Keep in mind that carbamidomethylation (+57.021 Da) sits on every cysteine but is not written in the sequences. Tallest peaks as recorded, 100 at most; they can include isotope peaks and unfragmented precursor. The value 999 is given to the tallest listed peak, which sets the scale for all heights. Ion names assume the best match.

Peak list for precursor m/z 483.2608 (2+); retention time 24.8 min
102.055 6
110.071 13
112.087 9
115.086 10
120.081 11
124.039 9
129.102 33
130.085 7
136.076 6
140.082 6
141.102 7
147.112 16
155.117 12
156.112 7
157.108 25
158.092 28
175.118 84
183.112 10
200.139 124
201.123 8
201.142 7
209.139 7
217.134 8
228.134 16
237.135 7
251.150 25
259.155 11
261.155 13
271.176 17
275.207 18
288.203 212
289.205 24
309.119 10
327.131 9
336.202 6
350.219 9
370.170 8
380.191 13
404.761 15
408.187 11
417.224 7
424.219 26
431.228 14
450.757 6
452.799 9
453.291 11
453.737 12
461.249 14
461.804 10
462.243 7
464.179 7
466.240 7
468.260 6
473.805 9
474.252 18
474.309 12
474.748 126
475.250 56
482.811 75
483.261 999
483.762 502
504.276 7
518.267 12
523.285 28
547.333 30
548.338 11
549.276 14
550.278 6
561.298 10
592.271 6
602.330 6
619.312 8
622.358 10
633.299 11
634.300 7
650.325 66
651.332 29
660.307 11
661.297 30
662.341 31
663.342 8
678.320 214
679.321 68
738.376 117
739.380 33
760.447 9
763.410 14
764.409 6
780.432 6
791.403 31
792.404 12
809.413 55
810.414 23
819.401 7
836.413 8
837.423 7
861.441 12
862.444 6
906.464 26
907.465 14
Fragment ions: 175.118 -> y1 | 288.203 -> y2 | 504.276 -> y4 | 561.298 -> y5 | 662.341 -> y6 | 809.413 -> y7 | 462.243 -> b4 | 549.276 -> b5 | 678.320 -> b6 | 791.403 -> b7 | 157.108 -> y1-H2O | 158.092 -> y1-NH3 | 271.176 -> y2-NH3 | 660.307 -> b6-H2O | 661.297 -> b6-NH3 | 650.325 -> a6 | 763.410 -> a7 | 474.252 -> parent-H2O++ | 474.748 -> parent-NH3++ | 483.261 -> parent++ | 102.055 -> imm E | 112.087 -> imm R-NH3 | 120.081 -> imm F | 289.205 -> y2 iso1 | 475.250 -> parent-NH3++ iso1 | 483.762 -> parent++ iso1 | 550.278 -> b5 iso1 | 651.332 -> a6 iso1 | 663.342 -> y6 iso1 | 679.321 -> b6 iso1 | 764.409 -> a7 iso1 | 792.404 -> b7 iso1 | 810.414 -> y7 iso1
Plausible peptides:
1. RFTGSEIR (prob. 0.99)
Modifications: none
Precursor mass error: -2.0 ppm
Share of listed intensity explained: 72%
Backbone bonds with an ion: 7 of 7
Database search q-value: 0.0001
From protein: Cytochrome b-c1 complex subunit 1, mitochondrial (UQCRC1, P31930)
Location: 269-276
Observed mass: 964.507 Da
Specificity: one end was not made by the enzyme

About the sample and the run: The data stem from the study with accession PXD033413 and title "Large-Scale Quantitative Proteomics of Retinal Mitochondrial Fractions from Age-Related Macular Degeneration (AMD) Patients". The biological material was derived from Homo sapiens. Experimental condition: material: retinal pigment epithelium, organelle-enriched fraction; clinical group: no AMD (Minnesota Grading System stage 1). The digestion used trypsin. What were the spectra measured on? Orbitrap Fusion Lumos.